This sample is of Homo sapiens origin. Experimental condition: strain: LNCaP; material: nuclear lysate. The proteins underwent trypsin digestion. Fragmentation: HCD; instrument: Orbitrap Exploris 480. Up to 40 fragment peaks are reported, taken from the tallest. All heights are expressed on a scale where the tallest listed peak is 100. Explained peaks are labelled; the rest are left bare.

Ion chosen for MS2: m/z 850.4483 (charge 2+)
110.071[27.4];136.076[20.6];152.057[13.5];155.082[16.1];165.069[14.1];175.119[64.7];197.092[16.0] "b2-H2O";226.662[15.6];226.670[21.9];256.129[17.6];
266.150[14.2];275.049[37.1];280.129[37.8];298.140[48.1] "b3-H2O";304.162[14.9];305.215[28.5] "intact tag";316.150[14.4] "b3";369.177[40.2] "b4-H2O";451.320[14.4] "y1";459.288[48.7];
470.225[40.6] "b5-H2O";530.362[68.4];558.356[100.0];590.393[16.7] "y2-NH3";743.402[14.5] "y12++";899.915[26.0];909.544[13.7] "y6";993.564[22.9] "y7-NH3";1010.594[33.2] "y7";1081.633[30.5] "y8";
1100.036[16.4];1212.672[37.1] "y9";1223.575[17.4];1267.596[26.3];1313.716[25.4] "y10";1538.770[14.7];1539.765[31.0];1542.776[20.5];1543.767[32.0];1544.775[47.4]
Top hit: [Acetyl]-ATTATMATSGSARK[TMTpro]
Conf.: 0.99
Modifications: acetylation on the N-terminus and a TMTpro tag on K14; Calculated monoisotopic mass: 1698.8895 Da; Matched intensity: 34%; Cleavages seen: 8 of 13; Protein: Eukaryotic initiation factor 4A-III (EIF4A3, P38919); Protein positions: 2-15; Observed mass: 1698.882 Da